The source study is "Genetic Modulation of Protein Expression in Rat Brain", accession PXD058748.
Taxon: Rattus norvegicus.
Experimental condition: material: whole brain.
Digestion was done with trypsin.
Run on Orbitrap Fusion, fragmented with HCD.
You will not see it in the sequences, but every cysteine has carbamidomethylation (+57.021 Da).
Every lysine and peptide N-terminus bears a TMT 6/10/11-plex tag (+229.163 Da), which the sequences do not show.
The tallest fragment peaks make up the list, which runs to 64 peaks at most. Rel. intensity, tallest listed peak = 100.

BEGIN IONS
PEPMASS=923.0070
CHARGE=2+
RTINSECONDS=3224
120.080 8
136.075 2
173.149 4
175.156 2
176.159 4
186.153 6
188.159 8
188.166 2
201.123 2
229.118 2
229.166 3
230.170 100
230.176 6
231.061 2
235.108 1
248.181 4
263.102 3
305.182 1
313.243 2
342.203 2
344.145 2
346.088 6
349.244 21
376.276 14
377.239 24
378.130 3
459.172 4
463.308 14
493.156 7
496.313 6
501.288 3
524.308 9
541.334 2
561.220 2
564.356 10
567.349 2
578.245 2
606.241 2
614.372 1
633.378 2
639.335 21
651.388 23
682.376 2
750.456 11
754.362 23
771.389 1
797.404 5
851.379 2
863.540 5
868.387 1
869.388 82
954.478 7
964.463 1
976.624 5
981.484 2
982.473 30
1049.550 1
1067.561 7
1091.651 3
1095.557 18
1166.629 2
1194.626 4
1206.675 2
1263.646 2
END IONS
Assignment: FFDDDLLVSTSK, 99%
Precursor mass error: +1.1 ppm | Share of listed intensity explained: 88% | Bonds covered: 11 of 11 | Protein: Retinal rod rhodopsin-sensitive cGMP 3',5'-cyclic phosphodiesterase subunit delta (Pde6d, A6JWI9) | Measured neutral mass: 1843.999 Da | Order not shown by the fragments: none
Peak assignments: 120.080 imm(F); 201.123 internal DL-CO; 229.118 internal DL; 230.170 intact tag; 231.061 internal DD; 235.108 internal FD-CO; 263.102 internal FD; 342.203 internal DLL; 344.145 internal DDL; 346.088 internal DDD; 349.244 a1; 376.276 y1; 377.239 b1; 378.130 internal FDD; 459.172 internal DDDL; 463.308 y2; 493.156 internal FDDD; 496.313 a2; 524.308 b2; 564.356 y3; 633.378 y4-H2O; 639.335 b3; 651.388 y4; 750.456 y5; 754.362 b4; 851.379 b5-H2O; 863.540 y6; 869.388 b5; 954.478 a6; 964.463 b6-H2O; 976.624 y7; 982.473 b6; 1067.561 a7; 1091.651 y8; 1095.557 b7; 1166.629 a8; 1194.626 b8; 1206.675 y9; 1263.646 b9-H2O